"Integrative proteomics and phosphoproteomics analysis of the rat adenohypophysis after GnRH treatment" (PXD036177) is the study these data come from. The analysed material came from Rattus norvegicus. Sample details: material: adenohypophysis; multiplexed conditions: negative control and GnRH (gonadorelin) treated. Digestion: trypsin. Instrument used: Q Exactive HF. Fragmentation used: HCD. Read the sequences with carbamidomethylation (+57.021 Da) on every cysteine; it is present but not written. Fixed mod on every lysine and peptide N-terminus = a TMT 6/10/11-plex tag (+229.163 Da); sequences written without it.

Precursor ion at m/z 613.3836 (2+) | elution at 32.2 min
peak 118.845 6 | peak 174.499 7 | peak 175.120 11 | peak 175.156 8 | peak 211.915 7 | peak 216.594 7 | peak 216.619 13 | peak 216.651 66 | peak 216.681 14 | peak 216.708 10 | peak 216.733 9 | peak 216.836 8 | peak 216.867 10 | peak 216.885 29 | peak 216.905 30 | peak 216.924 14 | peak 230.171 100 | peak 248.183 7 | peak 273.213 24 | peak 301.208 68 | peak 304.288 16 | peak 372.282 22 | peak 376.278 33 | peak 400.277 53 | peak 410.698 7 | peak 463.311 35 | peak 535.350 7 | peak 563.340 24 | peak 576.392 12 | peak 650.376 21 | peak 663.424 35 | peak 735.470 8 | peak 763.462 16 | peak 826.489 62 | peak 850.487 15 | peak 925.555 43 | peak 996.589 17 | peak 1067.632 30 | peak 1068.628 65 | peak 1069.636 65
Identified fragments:
376.278 y1+ +K
463.311 y2+ +S
576.392 y3+ +L
663.424 y4+ +S
826.489 y5+ +Y
925.555 y6+ +V
301.208 b1+ +A
400.277 b2+ +V
563.340 b3+ +Y
650.376 b4+ +S
763.462 b5+ +L
850.487 b6+ +S
273.213 a1+
372.282 a2+
535.350 a3+
230.171 cleaved tag
Proposed peptide: AVYSLSK (99%)
Elemental formula: C51[13C]8H98N10[15N]2O15
Theoretical neutral mass: 1224.7484 Da
Precursor error: +3.5 ppm
Explained intensity: 55%
Bonds covered: 6 of 6
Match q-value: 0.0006
Stretches of unproven order: none